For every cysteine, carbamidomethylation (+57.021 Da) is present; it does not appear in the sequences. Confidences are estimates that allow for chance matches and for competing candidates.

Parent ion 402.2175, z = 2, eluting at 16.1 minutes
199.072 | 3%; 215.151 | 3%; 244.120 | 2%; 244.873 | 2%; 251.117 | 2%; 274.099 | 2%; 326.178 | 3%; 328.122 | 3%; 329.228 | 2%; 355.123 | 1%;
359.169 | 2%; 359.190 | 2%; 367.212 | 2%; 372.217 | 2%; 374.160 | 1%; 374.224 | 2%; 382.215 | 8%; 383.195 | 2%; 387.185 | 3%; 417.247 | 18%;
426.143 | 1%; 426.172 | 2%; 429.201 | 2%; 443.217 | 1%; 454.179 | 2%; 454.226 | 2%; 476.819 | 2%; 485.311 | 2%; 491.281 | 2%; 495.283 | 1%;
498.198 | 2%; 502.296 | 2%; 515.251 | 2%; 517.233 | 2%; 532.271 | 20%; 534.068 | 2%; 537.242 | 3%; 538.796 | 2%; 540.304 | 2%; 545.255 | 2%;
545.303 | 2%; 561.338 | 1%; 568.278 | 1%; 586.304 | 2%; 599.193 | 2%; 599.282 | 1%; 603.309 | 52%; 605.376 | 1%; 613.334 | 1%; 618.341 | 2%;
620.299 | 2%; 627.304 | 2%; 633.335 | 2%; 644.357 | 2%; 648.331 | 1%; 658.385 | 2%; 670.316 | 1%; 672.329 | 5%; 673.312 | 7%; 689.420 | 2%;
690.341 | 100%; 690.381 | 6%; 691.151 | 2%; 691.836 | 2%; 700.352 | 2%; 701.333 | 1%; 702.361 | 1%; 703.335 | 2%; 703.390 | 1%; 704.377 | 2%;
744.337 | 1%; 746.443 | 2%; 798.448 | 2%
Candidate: ISADLER (99%)
Mods: none | Precursor mass error: +2.4 ppm | Matched intensity: 62% | Cleavages seen: 4 of 6 | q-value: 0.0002 | Protein's organism: Brucella abortus | Measured neutral mass: 802.420 Da | Residues whose order the peaks leave open: L5-R7
Annotation:
mz,ion
359.19,a4
387.19,b4
417.25,y3
515.25,y4-NH3
532.27,y4
603.31,y5
672.33,y6-H2O
673.31,y6-NH3
690.34,y6

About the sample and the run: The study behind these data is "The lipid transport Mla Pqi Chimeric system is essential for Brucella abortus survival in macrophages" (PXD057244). Material from Brucella abortus was analysed. Conditions of this sample: material: cell lysate; extract: Strep-tag affinity pull-down of MpcA (MagStrep XT beads). Proteins were digested with trypsin. Spectra were acquired on timsTOF Pro.